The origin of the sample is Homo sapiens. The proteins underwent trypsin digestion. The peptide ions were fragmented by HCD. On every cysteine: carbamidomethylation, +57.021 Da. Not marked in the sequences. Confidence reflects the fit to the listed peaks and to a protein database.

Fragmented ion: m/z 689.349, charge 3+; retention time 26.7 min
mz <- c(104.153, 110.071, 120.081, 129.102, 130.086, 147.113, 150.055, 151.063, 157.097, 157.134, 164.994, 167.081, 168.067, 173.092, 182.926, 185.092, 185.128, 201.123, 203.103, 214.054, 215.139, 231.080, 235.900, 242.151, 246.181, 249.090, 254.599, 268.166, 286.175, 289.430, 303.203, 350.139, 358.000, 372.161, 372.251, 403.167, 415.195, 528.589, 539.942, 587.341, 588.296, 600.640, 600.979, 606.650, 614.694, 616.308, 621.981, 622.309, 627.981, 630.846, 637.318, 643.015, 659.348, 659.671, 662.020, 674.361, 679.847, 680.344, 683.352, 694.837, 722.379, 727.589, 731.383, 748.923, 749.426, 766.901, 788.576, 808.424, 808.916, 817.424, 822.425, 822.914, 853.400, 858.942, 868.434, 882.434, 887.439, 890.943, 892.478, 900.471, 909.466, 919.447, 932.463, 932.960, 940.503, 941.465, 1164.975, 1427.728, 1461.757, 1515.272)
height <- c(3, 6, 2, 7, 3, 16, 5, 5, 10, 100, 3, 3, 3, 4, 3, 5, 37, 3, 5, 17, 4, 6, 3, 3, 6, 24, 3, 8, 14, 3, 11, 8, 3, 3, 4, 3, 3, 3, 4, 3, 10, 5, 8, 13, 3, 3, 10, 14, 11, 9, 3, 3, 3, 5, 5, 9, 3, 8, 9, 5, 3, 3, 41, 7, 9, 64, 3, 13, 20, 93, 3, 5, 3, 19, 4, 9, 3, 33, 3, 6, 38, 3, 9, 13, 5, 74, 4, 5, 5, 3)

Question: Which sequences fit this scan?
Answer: AITM[Oxidation]TANSGFVRAANNQGVK
Est. probability: 99%

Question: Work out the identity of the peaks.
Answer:
imm. F	120.081
y1-H2O+	129.102
y1-NH3+	130.086
y1+	147.113
GV internal	157.097
a2+	157.134
TA internal	173.092
b2+	185.128
IT internal	215.139
TM[Oxidation]-H2O internal	231.080
y2+	246.181
TM[Oxidation] internal	249.090
b3-H2O+	268.166
b3+	286.175
y3+	303.203
TM[Oxidation]T internal	350.139
y18+++	627.981
y12++	630.846
y6+	659.348
y13++	674.361
precursor-H2O+++	683.352
y14-H2O++	722.379
y14++	731.383
y15++	766.901
y16-H2O++	808.424
y16-NH3++	808.916
y16++	817.424
y17-CH4SO++	858.942
b17++	882.434
y17++	890.943
y18-CH4SO++	909.466
y18-H2O++	932.463
y18-NH3++	932.960
y9-NH3+	940.503
y18++	941.465
y14+	1461.757